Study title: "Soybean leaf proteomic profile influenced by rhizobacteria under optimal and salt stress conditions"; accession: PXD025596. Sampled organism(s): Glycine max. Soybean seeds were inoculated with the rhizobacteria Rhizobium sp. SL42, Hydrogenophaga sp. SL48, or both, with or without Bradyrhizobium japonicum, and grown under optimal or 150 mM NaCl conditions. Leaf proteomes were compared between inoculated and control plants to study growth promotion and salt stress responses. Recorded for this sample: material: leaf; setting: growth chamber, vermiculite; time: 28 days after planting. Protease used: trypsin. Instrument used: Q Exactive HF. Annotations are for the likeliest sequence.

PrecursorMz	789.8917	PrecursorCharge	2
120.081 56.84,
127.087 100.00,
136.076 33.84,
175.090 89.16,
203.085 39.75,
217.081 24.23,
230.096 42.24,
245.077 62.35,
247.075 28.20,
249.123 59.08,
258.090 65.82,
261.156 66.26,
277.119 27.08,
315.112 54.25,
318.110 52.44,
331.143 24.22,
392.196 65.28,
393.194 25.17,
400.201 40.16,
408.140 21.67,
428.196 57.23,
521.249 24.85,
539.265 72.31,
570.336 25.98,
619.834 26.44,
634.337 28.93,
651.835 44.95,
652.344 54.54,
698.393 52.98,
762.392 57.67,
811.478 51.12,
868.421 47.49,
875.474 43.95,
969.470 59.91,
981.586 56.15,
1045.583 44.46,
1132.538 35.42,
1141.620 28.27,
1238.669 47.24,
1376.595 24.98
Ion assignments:
393.194: y3 +AM[Oxidation]R
521.249: y4 +Q
634.337: y5 +L
762.392: y6 +Q
875.474: y7 +I
1045.583: y9 +GL
651.835: y11++ +PC[Carbamidomethyl]
277.119: b2 +FE
570.336: y5-CH4SO
698.393: y6-CH4SO
811.478: y7-CH4SO
981.586: y9-CH4SO
1141.620: y10-CH4SO
1238.669: y11-CH4SO
619.834: y11-CH4SO++
249.123: a2
315.112: PC[Carbamidomethyl]G internal
331.143: C[Carbamidomethyl]GL internal
428.196: PC[Carbamidomethyl]GL internal
120.081: F immonium
Putative IDs:
#1 FEPC[Carbamidomethyl]GLIQLQAM[Oxidation]R | high
Formula: C68H111N19O20S2; Precursor mass error: -0.4 ppm; Explained intensity: 45%; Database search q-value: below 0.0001; Observed mass: 1577.769 Da
Probably co-isolated: AMDEYTSEIFMGGK/2 at m/z 789.84, with b2 203.085, y3 261.156, b3 318.110, y4 392.196, y5 539.265, y6 652.344, y8 868.421, y9 969.470, y10 1132.538, y12 1376.595